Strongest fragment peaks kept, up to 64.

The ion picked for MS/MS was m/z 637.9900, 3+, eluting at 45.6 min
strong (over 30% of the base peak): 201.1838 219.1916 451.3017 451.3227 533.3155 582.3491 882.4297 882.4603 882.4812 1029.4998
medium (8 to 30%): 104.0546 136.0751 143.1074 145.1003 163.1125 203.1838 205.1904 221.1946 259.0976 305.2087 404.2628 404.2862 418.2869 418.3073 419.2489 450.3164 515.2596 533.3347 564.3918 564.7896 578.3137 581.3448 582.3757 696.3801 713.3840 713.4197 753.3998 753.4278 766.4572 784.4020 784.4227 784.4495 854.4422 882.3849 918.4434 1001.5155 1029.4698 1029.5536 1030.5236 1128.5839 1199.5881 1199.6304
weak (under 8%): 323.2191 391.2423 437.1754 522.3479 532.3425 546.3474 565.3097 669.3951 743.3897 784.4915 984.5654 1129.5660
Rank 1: (itraq8)-RYEEM(ox)VDSMK(itraq8)
Chance of being right: 99%
Chemical formula: C67[13C]14H134N20[15N]2O26S2; Backbone bonds with an ion: 7 of 9; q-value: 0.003; Residues whose order the peaks leave open: R1-E3
Peak assignments:
- immonium M, 104.0546
- immonium Y, 136.0751
- y1, 451.3227
- b5++, 515.2596
- b6++, 564.7896
- y2, 582.3491
- y3, 669.3951
- b3, 753.4278
- y4, 784.4227
- b4, 882.4603
- a5, 1001.5155
- b5, 1029.4998
- y6, 1030.5236
- b6, 1128.5839

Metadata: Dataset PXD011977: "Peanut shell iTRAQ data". The sample was sourced from Arachis hypogaea. Conditions of this sample: run type: fraction series; material: shell; extract: high-pH reversed-phase peptide fraction; itraq channels: mixed treatment conditions. Proteolytic enzyme: trypsin. Mass spectrometer used: TripleTOF 5600.